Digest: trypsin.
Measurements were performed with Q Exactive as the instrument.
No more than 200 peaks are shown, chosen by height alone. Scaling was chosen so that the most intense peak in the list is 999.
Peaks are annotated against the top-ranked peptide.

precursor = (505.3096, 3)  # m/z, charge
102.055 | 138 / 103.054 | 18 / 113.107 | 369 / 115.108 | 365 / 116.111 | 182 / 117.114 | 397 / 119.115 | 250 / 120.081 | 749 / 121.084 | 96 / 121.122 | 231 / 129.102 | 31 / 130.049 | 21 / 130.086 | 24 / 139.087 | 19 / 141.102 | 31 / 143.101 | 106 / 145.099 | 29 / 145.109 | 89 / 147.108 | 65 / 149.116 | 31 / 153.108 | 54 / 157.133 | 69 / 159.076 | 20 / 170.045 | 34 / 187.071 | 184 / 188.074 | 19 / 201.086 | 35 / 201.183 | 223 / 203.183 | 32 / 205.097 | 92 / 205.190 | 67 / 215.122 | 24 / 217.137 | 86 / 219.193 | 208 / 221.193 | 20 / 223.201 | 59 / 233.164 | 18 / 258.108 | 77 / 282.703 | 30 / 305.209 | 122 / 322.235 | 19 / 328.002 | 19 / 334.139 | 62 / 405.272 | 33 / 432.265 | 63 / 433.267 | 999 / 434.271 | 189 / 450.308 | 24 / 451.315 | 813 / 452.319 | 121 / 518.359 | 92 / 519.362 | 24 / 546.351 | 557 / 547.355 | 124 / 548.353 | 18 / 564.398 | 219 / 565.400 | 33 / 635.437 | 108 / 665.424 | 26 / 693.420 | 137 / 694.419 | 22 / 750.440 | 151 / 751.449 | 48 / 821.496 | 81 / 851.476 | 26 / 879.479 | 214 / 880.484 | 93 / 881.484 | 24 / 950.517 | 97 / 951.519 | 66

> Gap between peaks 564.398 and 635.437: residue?
Gap: 71.039 | Match: alanine (A) | Residue mass: 71.037

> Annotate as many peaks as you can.
y(1) +K(+304.21) 451.315, y(2) +I 564.398, y(2)²⁺ 282.703, y(3) +A 635.437, y(5) +GE 821.496, b(1) +(+304.21)-Q 433.267, b(2) +I 546.351, b(3) +F 693.420, b(4) +G 750.440, b(5) +E 879.479, b(6) +A 950.517, a(1) 405.272, a(2) 518.359, a(3) 665.424, internal GE-CO 159.076, internal GE 187.071, internal EA 201.086, internal FG 205.097, internal GEA 258.108, internal FGE 334.139, E immonium 102.055, tag ion 305.209, reporter 113.107, reporter 115.108, reporter 116.111, reporter 117.114, reporter 119.115, reporter 121.122, internal GE iso1 188.074, b(1) iso1 434.271, y(1) iso1 452.319, a(2) iso1 519.362, b(2) iso1 547.355, b(2) iso2 548.353, y(2) iso1 565.400, b(3) iso1 694.419, b(4) iso1 751.449, b(5) iso1 880.484, b(5) iso2 881.484, b(6) iso1 951.519

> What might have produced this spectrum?
(+304.21)-QIFGEAIK(+304.21) (0.99)

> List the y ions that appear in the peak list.
y1, y2, y3 and y5.